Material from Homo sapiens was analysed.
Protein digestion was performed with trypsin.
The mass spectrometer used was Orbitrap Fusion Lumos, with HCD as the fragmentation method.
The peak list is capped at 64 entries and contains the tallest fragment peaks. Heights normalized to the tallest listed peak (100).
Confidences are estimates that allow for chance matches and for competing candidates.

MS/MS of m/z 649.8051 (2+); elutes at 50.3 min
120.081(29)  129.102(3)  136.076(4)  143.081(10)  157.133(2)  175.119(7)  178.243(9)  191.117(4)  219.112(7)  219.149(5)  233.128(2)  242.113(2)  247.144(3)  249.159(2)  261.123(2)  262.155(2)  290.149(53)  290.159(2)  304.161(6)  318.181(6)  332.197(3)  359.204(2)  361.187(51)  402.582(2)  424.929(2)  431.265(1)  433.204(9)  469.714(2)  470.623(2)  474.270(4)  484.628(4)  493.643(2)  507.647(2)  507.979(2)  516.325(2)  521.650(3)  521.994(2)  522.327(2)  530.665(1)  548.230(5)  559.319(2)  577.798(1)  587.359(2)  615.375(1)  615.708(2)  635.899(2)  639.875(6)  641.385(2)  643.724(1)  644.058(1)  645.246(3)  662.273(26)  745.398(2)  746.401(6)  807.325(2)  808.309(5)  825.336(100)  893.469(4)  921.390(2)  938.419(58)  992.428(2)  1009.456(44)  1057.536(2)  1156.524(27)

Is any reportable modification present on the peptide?
Yes, list carbamylation on the N-terminus.

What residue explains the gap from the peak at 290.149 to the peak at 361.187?
With a residue mass of 71.037, alanine (A) matches the gap of 71.038.

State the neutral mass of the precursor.
By the relation M = (m/z − 1.00728) × 2, M is 1297.596 Da.

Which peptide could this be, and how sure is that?
(+43.01)-VFALYNDEER - highly likely, 85%

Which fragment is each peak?
ion	m/z
y6	825.336
y7	938.419
b2	290.149
b3	361.187
y8	1009.456
immonium F	120.081
y9	1156.524
y5	662.273
b1	143.081
y3	433.204
y1	175.119
int FA	219.112
y2	304.161
y6-NH3	808.309
y4	548.230
b4	474.270
immonium Y	136.076
int FA-CO	191.117
y5-NH3	645.246
int FAL	332.197
a2	262.155
y6-H2O	807.325
y8-NH3	992.428
y7-NH3	921.390
y7++	469.714

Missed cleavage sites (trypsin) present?
There are none.